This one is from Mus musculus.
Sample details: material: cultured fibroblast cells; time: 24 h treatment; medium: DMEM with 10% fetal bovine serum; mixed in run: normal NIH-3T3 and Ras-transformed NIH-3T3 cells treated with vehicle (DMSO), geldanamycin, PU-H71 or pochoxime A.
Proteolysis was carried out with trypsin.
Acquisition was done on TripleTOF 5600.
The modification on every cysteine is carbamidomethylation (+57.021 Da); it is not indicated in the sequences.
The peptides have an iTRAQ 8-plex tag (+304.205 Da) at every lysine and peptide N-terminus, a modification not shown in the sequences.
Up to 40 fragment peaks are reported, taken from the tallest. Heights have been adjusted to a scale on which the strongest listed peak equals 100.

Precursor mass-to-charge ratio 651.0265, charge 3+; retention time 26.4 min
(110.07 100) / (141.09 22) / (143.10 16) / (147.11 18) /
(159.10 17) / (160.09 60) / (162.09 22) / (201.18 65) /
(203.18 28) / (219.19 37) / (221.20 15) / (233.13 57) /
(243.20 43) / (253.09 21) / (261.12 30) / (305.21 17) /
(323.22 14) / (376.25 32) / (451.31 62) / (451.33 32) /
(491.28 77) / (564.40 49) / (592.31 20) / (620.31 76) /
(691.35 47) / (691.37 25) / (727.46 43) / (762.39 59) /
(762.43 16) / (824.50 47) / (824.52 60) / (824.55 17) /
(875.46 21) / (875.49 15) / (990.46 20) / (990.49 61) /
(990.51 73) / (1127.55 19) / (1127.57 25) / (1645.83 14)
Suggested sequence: ADEAALDHPYLK (prob. 0.99)
Formula: C74[13C]14H139N21[15N]2O26 | Monoisotopic mass: 1950.0672 Da | Precursor error: -4.9 ppm | Matched intensity: 58% | Bonds covered: 11 of 11 | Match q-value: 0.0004 | Protein match: COMM domain-containing protein 3 (Commd3, Q63829) | Residues: 41-52 | Protein's organism: Mus musculus | Residues the ladder does not order: none
Peak assignments:
- immonium H, 110.07
- internal PY-CO, 233.13
- internal DH, 253.09
- internal PY, 261.12
- cleaved tag, 305.21
- b1, 376.25
- y1, 451.31
- b2, 491.28
- y2, 564.40
- a3, 592.31
- b3, 620.31
- b4, 691.35
- y3, 727.46
- b5, 762.39
- y4, 824.52
- b6, 875.49
- b7, 990.51
- b8, 1127.57